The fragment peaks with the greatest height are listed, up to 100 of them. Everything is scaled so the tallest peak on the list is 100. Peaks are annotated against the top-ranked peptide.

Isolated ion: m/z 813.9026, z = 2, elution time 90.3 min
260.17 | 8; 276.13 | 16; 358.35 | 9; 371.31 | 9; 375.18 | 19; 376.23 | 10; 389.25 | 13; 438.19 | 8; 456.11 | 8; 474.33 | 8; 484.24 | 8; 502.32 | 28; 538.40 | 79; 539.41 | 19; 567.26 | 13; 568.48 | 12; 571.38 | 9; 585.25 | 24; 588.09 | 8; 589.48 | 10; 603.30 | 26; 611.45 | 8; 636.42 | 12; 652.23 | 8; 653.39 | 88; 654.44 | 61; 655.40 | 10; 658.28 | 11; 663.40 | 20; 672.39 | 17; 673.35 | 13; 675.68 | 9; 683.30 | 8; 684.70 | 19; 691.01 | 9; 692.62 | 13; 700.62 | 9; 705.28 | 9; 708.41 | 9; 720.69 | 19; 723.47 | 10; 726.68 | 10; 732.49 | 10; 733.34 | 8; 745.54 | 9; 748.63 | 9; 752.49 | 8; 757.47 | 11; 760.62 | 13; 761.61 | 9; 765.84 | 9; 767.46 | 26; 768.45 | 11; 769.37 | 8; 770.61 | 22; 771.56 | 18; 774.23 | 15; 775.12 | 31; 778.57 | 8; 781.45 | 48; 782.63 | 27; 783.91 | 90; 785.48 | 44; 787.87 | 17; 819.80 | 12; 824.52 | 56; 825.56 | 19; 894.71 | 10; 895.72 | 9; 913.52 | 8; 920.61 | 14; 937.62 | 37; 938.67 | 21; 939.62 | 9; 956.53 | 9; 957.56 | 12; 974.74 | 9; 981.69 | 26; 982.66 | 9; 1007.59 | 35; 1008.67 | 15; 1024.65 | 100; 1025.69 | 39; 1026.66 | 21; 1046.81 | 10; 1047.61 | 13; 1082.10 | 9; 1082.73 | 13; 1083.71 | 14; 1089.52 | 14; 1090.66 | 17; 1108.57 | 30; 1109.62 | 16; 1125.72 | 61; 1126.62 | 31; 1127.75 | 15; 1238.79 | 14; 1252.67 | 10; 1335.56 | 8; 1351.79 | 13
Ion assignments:
276.13 y2 +TR
375.18 y3 +V
538.40 y4 +Y
653.39 y5 +D
824.52 y6 +K[Carbamyl]
937.62 y7 +L
1024.65 y8 +S
1125.72 y9 +T
1238.79 y10 +L
684.70 y11^2 +E
770.61 y13^2 +GD
260.17 b3 +SGD
389.25 b4 +E
502.32 b5 +L
603.30 b6 +T
1089.52 b10
1252.67 b11 +Y
1351.79 b12 +V
358.35 y3-17
636.42 y5-17
920.61 y7-17
1007.59 y8-17
371.31 b4-18
484.24 b5-18
585.25 b6-18
672.39 b7-18
785.48 b8-18
956.53 b9-18
957.56 b9-17
474.33 a5
539.41 y4 M+1
825.56 y6 M+1
938.67 y7 M+1
1008.67 y8-17 M+1
1025.69 y8 M+1
1126.62 y9 M+1
Sequences that fit:
- SGDELTSLK[Carbamyl]DYVTR 90%
Chemical formula: C68H111N19O27; Calculated monoisotopic mass: 1625.7897 Da; Explained intensity: 50%; Bond coverage: 11 of 13; Neutral mass: 1625.791 Da; Stretches of unproven order: G2-D3, T13-R14

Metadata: The study covers Triticum aestivum and [Pennisetum] glaucum subsp. monodii. Conditions of this sample: extract: total protein, SDS-PAGE pre-fractionated, in-gel tryptic digest. The peptides result from digestion with trypsin. How were the spectra acquired? On LTQ Orbitrap Elite, using CID. Fragments were measured at unit resolution, so match them within 0.5 m/z.